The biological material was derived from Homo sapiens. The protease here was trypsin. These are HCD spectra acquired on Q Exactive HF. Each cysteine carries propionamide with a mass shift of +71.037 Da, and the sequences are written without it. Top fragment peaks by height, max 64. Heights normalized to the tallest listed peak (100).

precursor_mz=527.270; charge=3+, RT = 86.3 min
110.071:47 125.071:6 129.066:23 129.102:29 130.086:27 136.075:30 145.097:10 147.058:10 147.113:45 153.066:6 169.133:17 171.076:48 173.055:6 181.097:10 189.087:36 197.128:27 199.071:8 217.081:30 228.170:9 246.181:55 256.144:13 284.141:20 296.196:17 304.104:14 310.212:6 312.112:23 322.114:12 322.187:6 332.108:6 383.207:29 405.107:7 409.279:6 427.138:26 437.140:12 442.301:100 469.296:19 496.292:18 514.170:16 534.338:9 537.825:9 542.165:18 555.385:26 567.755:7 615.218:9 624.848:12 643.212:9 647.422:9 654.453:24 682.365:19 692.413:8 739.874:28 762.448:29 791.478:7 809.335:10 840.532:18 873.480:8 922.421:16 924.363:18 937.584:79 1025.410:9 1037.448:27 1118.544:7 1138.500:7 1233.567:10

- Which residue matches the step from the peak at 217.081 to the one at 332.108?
  The distance between the peaks is 115.027, which fits the residue mass of aspartate (D), 115.027.

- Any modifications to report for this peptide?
  No, none to report.

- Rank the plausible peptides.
  1. TDDCHPWVLPVVK (0.99)

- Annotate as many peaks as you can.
  110.071 -> H immonium, 129.102 -> y1-H2O, 130.086 -> y1-NH3, 147.113 -> y1, 169.133 -> int(PV-CO), 189.087 -> a2, 197.128 -> int(PV), 199.071 -> b2-H2O, 217.081 -> b2, 228.170 -> y2-H2O, 246.181 -> y2, 256.144 -> int(PW-CO), 284.141 -> int(PW), 296.196 -> int(PVV), 310.212 -> int(VLP), 312.112 -> int(CH), 322.114 -> b5^2, 332.108 -> b3, 383.207 -> int(PWV), 405.107 -> int(DDC), 409.279 -> int(VLPV), 427.138 -> int(DCH), 442.301 -> y4, 469.296 -> y8^2, 496.292 -> int(PWVL), 537.825 -> y9^2, 542.165 -> int(DDCH), 555.385 -> y5, 615.218 -> a5, 624.848 -> y10^2, 643.212 -> b5, 654.453 -> y6, 682.365 -> y11^2, 692.413 -> int(PWVLPV), 739.874 -> y12^2, 840.532 -> y7, 937.584 -> y8, 1025.410 -> b8, 1138.500 -> b9

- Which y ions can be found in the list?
  y1, y2, y4, y5, y6, y7, y8, y9, y10, y11 and y12.

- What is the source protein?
  Aspartate aminotransferase, cytoplasmic (GOT1, P17174), residues 43 to 55.

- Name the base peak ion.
  m/z 442.301 is y4: the last 4 residues (PVVK), charge 1+.